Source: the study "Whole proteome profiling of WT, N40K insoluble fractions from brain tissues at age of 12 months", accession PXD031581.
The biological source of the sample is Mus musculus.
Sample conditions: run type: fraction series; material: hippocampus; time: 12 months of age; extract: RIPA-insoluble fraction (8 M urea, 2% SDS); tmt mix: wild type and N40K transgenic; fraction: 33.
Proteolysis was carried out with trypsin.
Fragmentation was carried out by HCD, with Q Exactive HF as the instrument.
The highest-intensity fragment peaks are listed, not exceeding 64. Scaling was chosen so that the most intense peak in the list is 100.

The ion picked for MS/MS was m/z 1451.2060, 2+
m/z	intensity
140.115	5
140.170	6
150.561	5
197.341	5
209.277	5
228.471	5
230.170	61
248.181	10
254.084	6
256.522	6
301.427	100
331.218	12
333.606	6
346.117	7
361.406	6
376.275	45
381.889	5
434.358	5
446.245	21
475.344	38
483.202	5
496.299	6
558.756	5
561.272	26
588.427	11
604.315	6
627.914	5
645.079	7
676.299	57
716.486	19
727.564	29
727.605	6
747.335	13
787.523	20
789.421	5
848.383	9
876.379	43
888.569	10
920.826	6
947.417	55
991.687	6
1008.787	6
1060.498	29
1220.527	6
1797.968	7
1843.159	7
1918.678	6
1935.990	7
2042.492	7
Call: [TMT6plex]-TDDDAEAIC[Carbamidomethyl]SM[Oxidation]C[Carbamidomethyl]NALTTAQIVK[TMT6plex] (99%)
Modified residues: a TMT 6/10/11-plex tag on the N-terminus, carbamidomethylation on C9, oxidation on M11, carbamidomethylation on C12 and a TMT 6/10/11-plex tag on K22; Monoisotopic mass: 2900.3971 Da; Explained intensity: 62%; Bonds covered: 15 of 21; Protein match: Unconventional myosin-Va (Myo5a, Q99104); Residues: 1758-1779; Protein's organism: Mus musculus; Order not shown by the fragments: S10-T16
Labelled peaks: 230.170 tag ion | 331.218 b1 | 346.117 internal C[Carbamidomethyl]NA | 376.275 y1 | 446.245 b2 | 475.344 y2 | 561.272 b3 | 588.427 y3 | 676.299 b4 | 716.486 y4 | 747.335 b5 | 787.523 y5 | 789.421 y12-NH3++ | 848.383 a6 | 876.379 b6 | 888.569 y6 | 947.417 b7 | 1060.498 b8 | 1220.527 b9